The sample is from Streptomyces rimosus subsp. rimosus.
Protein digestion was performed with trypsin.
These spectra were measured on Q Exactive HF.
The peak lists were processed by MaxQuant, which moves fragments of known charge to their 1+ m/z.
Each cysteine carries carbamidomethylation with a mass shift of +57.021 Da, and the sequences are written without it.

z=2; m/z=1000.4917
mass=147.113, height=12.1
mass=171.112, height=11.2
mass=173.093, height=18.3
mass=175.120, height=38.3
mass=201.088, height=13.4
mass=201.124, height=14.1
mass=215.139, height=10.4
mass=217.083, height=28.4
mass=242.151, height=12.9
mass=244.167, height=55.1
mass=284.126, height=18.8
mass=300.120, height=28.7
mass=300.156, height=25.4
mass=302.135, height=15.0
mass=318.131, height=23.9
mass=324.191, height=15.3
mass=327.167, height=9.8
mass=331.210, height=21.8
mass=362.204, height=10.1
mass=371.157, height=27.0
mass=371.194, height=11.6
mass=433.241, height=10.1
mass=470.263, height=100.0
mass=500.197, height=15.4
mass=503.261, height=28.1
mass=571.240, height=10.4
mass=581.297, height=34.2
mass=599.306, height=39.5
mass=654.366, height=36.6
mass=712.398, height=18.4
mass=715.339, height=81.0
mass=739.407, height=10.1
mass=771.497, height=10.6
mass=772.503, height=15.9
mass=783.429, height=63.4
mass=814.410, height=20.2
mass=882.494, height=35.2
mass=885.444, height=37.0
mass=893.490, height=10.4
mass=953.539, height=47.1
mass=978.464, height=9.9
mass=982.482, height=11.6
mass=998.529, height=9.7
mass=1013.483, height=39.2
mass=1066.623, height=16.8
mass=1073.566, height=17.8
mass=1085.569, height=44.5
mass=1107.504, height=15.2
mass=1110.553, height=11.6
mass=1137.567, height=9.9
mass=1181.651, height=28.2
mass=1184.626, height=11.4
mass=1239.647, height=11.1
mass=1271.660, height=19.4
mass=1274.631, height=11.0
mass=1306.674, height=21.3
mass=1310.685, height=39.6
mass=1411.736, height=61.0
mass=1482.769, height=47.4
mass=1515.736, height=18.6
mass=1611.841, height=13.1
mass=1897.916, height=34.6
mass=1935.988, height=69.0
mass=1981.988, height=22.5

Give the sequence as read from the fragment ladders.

Precursor record: m/z 1000.4917 | charge 2+ | neutral mass 1998.969 Da.

y series from the C-terminal end, starting value H2O + H+ (19.018):
y1 147.113: +128.095 = K
y2 244.167: +97.054 = P
y4 470.263: +226.096 = possibly E + P
y5 599.306: +129.043 = E
y6 712.398: +113.092 = L/I
y7 783.429: +71.031 = A
y8 882.494: +99.065 = V
y9 953.539: +71.045 = A
y10 1066.623: +113.084 = L/I
y11 1181.651: +115.028 = D
y12 1310.685: +129.034 = E
y13 1411.736: +101.051 = T
y14 1482.769: +71.033 = A
Last y ion to whole peptide (MH+): 517.21 = a stretch of undetermined residues

b ladder as read from the N-terminus, with a proton (1.007) as the base:
b2 217.083: +216.076 = possibly D + T, or E + S
b3 318.131: +101.048 = T

From b 318.131, y 1482.769 and the neutral mass: 200.08 = possibly A + E

Partial sequence: [216.076 Da]T[200.08 Da]ATEDLAVALE[226.096 Da]PK. L stands for leucine or isoleucine, which have the same mass.

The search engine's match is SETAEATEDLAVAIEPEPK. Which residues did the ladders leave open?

Gap 216.076 -> SE (216.075)
Gap 200.08 -> AE (200.080)
Gap 226.096 -> PE (226.095)
Calculated mass 1998.963 Da; observed 1998.969 Da.

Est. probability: 99%
Interpreted peaks:
147.113	y1
171.112	int AV
173.093	int TA
201.088	int AE
217.083	b2
242.151	int AVA
244.167	y2
284.126	int ETA-H2O
300.120	b3-H2O
300.156	int DLA
302.135	int ETA
318.131	b3
371.157	b4-H2O
470.263	y4
500.197	b5-H2O
571.240	b6-H2O
581.297	y5-H2O
599.306	y5
712.398	y6
783.429	y7
882.494	y8
953.539	y9
1066.623	y10
1181.651	y11
1310.685	y12
1411.736	y13
1482.769	y14
1611.841	y15